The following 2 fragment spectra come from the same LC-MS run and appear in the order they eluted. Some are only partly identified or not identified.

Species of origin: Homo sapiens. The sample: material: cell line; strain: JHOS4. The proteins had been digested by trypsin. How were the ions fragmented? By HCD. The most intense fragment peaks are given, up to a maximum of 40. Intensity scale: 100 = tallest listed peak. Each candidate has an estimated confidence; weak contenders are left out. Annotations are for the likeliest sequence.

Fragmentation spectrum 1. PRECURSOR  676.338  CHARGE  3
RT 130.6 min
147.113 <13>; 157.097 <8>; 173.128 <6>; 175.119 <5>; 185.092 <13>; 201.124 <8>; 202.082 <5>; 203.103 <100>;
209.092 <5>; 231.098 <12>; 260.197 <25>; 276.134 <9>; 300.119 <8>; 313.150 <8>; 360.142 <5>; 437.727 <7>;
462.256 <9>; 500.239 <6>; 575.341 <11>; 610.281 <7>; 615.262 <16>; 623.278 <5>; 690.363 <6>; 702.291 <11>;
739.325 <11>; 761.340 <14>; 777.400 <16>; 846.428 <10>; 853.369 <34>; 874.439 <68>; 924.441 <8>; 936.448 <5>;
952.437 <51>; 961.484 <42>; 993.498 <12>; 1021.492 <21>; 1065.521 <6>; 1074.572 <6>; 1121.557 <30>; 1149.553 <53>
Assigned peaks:
y1+	147.113
y2+	260.197
y4+	462.256
y5+	575.341
y6+	690.363
y7+	777.400
y8++	437.727
y9+	961.484
y10+	1074.572
b2+	231.098
b3+	360.142
b5+	610.281
b6+	739.325
b7+	853.369
b8+	952.437
b9+	1065.521
a2+	203.103
a8+	924.441
internal-SP-CO	157.097
internal-IS-CO	173.128
internal-SP	185.092
internal-IS	201.124
internal-PSD	300.119
internal-PSDLS	500.239
internal-PSDLSD	615.262
First choice: TEEIHENVISPSDLSDIK isolated at M+1, 0.90
Chemical formula: C86H140N22O34
Calculated monoisotopic mass: 2024.9902 Da
Bond coverage: 14 of 17
Measured neutral mass: 2025.992 Da (M+1 peak)

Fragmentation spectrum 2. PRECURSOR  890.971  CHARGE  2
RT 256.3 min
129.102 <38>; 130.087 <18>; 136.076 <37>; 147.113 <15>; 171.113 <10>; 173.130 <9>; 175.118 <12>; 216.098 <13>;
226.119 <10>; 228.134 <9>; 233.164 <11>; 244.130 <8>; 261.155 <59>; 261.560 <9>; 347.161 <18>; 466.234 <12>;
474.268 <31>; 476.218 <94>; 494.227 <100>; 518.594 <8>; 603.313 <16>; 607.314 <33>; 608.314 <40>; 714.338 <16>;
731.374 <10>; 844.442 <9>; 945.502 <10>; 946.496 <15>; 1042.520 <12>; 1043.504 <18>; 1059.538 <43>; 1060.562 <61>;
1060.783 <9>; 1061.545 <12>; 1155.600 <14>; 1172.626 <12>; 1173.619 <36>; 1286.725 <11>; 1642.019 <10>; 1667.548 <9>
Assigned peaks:
y1+	147.113
y4+	474.268
y5+	603.313
y6+	731.374
y7+	844.442
y8+	945.502
y9+	1059.538
y10+	1172.626
b2+	261.155
y1-H2O+	129.102
y1-NH3+	130.087
y2-NH3+	244.130
y6-NH3+	714.338
y9-NH3+	1042.520
y10-NH3+	1155.600
a2+	233.164
y10+ isotope	1173.619
First choice: IFSFLLNTLQENVNK isolated at M+1, 0.60; else IFSFLLN(+0.98)TLQENVNK, 0.30
Measured neutral mass: 1779.927 Da (M+1 peak)